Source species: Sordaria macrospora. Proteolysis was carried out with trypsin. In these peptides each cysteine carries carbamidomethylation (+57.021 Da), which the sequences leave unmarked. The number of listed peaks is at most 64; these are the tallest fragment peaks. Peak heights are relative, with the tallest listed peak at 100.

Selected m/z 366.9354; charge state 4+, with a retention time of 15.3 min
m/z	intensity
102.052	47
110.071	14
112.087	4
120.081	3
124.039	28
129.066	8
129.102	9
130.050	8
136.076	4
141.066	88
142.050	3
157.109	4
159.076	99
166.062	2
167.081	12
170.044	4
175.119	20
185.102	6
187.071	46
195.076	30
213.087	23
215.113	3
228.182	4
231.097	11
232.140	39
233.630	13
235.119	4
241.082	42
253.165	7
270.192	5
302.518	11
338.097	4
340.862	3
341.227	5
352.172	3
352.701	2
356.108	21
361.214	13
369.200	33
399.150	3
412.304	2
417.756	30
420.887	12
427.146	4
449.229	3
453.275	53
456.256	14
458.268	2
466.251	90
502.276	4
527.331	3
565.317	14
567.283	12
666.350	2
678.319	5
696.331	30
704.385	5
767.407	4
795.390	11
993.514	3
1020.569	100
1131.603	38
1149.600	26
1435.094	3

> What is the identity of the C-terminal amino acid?
R (arginine).

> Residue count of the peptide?
Residue count: 13.

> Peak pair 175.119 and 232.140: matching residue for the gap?
The two peaks differ by 57.021; this matches glycine (G), residue mass 57.021.

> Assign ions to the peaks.
y1	175.12
y2	232.14
y3	369.20
y3^2	185.10
y4	466.25
y4^2	233.63
y5	565.32
y6^2	361.21
y7^2	417.76
y8^2	453.28
y8^3	302.52
y9	1020.57
y9^3	340.86
b2	187.07
y1-18	157.11
y2-17	215.11
y3-17	352.17
y4-17	449.23
y6-17^2	352.70
y9-17^2	502.28
y10-18	1131.60
b4-18	427.15
a2	159.08
int(PH)	235.12
int(LR)	270.19
int(ALR)	341.23
int(DALR)	456.26
imm(H)	110.07
imm(R-17)	112.09

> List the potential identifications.
GEEEDALRVPHGR, probability 0.99

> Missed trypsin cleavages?
The count is 1, after R8.

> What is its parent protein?
Armadillo repeat-containing protein 8 (SMACR_02425, A0A8S8ZQN9), residues 1034 to 1046.